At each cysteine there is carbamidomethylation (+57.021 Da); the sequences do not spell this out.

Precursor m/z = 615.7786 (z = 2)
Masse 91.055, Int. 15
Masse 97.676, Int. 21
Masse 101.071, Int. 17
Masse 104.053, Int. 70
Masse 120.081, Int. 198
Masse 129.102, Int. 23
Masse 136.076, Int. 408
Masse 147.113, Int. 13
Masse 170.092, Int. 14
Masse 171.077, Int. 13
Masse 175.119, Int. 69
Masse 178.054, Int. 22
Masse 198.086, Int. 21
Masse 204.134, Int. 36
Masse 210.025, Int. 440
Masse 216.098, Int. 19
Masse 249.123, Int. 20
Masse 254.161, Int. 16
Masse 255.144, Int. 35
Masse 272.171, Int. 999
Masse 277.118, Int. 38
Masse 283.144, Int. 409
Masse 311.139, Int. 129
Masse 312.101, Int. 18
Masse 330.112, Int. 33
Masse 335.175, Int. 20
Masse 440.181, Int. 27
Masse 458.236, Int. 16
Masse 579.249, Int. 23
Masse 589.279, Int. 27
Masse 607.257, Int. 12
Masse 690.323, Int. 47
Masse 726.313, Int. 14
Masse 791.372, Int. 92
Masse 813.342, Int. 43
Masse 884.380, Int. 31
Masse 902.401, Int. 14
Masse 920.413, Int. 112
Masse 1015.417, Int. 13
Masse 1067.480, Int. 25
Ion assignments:
mz,ion
175.119,y1
272.171,y2
458.236,y4
589.279,y5
690.323,y6
791.372,y7
920.413,y8
1067.480,y9
311.139,b2
440.181,b3
254.161,y2-H2O
255.144,y2-NH3
902.401,y8-H2O
283.144,a2
607.257,precursor-NH3++
249.123,internal FE-CO
277.118,internal FE
104.053,M immonium
120.081,F immonium
136.076,Y immonium
Putative peptide: YFETTMADPR
Confidence: 99%
Modifications: none | Molecular formula: C54H79N13O18S | Theoretical neutral mass: 1229.5387 Da | Precursor mass error: +3.2 ppm | Explained intensity: 76% | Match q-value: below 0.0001 | Taxon: Leishmania tarentolae | Precursor neutral mass: 1229.543 Da | Residues whose order the peaks leave open: A7-D8

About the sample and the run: The study covers Leishmania tarentolae and Trypanosoma cruzi cruzi. Enzymatic digestion was performed using trypsin. Fragmentation by HCD; spectra measured on Q Exactive.